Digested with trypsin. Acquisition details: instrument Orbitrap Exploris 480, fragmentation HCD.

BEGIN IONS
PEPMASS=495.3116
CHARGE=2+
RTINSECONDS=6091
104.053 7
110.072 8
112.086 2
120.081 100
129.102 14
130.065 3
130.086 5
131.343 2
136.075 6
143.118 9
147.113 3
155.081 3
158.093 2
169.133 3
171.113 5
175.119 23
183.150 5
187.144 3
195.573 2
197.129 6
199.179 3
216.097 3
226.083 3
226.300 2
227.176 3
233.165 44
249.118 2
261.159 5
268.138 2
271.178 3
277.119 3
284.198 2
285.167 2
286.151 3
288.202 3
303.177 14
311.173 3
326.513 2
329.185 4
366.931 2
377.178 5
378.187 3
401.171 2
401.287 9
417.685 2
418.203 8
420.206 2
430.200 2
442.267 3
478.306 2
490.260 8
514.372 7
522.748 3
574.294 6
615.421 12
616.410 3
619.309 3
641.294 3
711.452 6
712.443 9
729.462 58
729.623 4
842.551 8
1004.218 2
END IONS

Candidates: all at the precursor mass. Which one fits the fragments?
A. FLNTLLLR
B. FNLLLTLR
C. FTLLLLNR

Answer: A

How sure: 99%
Fragment ions: imm F (120.081) | y6 (729.462) | a2 (233.165) | y1 (175.119) | y5 (615.421) | y6-NH3 (712.443) | y3 (401.287) | y7 (842.551) | y4 (514.372) | y6-H2O (711.452) | b2 (261.159) | y2 (288.202) | y2-NH3 (271.178) | LNTL internal (442.267) | NT internal (216.097) | LL-CO internal (199.179) | LL internal (227.176) | y1-NH3 (158.093) | imm R-NH3 (112.086)